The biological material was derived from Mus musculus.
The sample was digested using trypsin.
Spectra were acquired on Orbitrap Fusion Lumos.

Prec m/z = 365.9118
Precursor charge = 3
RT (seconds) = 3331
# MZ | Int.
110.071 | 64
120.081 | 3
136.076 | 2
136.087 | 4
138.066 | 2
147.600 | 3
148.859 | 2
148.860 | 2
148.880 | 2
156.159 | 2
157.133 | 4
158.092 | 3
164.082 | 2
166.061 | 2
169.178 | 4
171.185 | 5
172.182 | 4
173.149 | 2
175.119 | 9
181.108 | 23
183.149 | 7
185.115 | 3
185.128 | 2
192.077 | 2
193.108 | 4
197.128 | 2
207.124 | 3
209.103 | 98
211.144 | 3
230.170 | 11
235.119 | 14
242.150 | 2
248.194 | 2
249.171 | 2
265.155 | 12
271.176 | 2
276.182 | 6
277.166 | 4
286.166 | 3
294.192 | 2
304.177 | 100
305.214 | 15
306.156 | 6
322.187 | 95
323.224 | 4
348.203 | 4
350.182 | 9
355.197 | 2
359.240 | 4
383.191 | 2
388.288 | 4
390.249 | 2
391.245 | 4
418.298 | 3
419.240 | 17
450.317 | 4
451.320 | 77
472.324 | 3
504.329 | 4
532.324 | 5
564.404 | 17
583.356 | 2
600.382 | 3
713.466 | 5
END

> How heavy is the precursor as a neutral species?
Taking the proton mass 1.00728 off the m/z and then multiplying by 3 gives 1094.714 Da.

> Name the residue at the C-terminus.
Lysine (K).

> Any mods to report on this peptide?
Yes. Present: a TMTpro tag on K7.

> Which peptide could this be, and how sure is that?
#1 HAIPIIK[TMTpro] [0.95]

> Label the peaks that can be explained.
451.320 = y1+, 564.404 = y2+, 209.103 = b2+, 322.187 = b3+, 419.240 = b4+, 532.324 = b5+, 304.177 = b3-H2O+, 181.108 = a2+, 294.192 = a3+, 391.245 = a4+, 504.329 = a5+, 157.133 = internal-AI-CO, 183.149 = internal-IP-CO, 185.128 = internal-AI, 211.144 = internal-IP, 110.071 = imm(H), 305.214 = intact tag

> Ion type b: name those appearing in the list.
b2, b3, b4 and b5.

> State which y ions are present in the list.
y1 and y2.

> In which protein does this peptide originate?
Putative ATP-dependent RNA helicase Pl10 (D1Pas1, P16381), residues 208 to 214; the same sequence is also encoded elsewhere (other genes: 2).

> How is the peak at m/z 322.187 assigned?
That's b3+ at m/z 322.187, in other words the first 3 residues (HAI), charge 1+.